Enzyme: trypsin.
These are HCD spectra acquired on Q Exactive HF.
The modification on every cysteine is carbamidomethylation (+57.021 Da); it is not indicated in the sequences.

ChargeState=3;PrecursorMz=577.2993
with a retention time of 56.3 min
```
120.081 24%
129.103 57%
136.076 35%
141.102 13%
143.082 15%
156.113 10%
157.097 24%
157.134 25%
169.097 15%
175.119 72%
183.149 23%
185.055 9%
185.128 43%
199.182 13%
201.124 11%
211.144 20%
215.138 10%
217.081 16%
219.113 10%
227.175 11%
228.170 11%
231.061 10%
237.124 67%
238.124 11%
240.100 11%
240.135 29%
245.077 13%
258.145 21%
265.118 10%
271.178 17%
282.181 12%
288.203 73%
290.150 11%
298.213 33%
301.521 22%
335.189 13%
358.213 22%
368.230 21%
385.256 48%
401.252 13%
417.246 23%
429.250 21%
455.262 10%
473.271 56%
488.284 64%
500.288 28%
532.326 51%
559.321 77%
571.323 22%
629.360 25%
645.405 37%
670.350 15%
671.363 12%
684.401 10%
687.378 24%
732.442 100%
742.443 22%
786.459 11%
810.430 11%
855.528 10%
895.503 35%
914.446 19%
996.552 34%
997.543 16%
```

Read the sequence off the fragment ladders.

The precursor, m/z 577.2993 with charge state 3+, has neutral mass 1728.876 Da.

We read the y series from the C-terminus, starting from water plus a proton (19.018):
y1 175.119: +156.101 = R
y2 288.203: +113.084 = L/I
y3 417.246: +129.043 = E
y4 488.284: +71.038 = A
y5 559.321: +71.037 = A
y6 687.378: +128.057 = Q
The whole peptide (MH+) lies 1042.51 above the last y ion, matching an unassigned stretch

From a start of one proton (1.007), the b ions read from the N-terminal end:
b2 169.097: +168.090 = maybe A + P; order not shown
b3 282.181: +113.084 = L/I
b4 429.250: +147.069 = F
b5 500.288: +71.038 = A
b6 571.323: +71.035 = A

Joining the ladders at b 571.323 and y 687.378: 472.19 = an unassigned stretch

These steps get as far as <gap 168.090>LFAA<gap 472.19>QAAELR, leaving the gaps open. Leu and Ile weigh the same, so both are written L.

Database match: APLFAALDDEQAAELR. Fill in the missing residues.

AP weighs 168.090, for the gap of 168.090.
LDDE weighs 472.181, for the gap of 472.19.
Peptide mass: 1728.868 Da (calculated).

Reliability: almost certain
Annotation: 559.321 [y5] | 288.203 [y2] | 175.119 [y1] | 488.284 [y4] | 500.288 [b5] | 120.081 [Imm-F] | 687.378 [y6] | 417.246 [y3] | 571.323 [b6] | 358.213 [internal PLF] | 429.250 [b4] | 271.178 [y2-NH3] | 169.097 [b2] | 670.350 [y6-NH3] | 401.252 [a4] | 141.102 [a2] | 335.189 [y6-H2O++] | 282.181 [b3] | 290.150 [internal FAA]
Apparently also in the isolation window: ALLLLGVPGTAK, 2+, precursor 576.87. Ions: 185.128 [b2] | 298.213 [b3] | 473.271 [y5] | 629.360 [y7] | 742.443 [y8] | 855.528 [y9]